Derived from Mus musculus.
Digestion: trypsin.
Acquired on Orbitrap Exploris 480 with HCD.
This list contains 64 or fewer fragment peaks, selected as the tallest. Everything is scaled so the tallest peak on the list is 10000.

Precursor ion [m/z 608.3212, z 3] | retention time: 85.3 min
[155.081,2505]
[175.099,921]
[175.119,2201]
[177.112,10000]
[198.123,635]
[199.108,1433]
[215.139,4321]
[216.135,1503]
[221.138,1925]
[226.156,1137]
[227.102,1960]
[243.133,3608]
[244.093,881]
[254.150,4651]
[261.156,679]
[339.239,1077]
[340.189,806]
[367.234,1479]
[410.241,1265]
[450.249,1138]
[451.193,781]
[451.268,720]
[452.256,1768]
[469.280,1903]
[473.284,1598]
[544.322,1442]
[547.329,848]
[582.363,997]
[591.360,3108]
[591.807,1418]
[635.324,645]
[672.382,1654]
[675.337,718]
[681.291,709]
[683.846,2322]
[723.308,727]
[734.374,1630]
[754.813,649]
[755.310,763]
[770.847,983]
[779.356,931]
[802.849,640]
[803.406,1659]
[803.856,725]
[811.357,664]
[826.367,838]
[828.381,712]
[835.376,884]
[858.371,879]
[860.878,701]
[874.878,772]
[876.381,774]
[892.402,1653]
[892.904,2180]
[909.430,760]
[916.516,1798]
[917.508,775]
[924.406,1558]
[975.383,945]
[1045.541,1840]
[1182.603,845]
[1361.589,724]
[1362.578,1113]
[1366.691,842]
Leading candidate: IEITPSHELMQAGGALR 99%
Modifications: none
Calculated mass: 1821.9407 Da
Mass error: +0.6 ppm
Backbone bonds with an ion: 11 of 16
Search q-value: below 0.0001
Source protein: Nuclear factor of activated T-cells, cytoplasmic 2 (Nfatc2, Q60591)
Observed mass: 1821.942 Da
Residues the ladder does not order: I1-E2, L9-M10, G13-L16
Peak assignments: 175.12 -> y1 +R; 473.28 -> y5; 544.32 -> y6 +A; 672.38 -> y7 +Q; 916.52 -> y9 +LM; 1045.54 -> y10 +E; 1182.60 -> y11 +H; 591.81 -> y11^2+; 635.32 -> y12^2+ +S; 1366.69 -> y13 +P; 683.85 -> y13^2+; 734.37 -> y14^2+ +T; 243.13 -> b2 +IE; 450.25 -> y9-17^2+; 675.34 -> y13-17^2+; 215.14 -> a2; 451.19 -> internal PSHE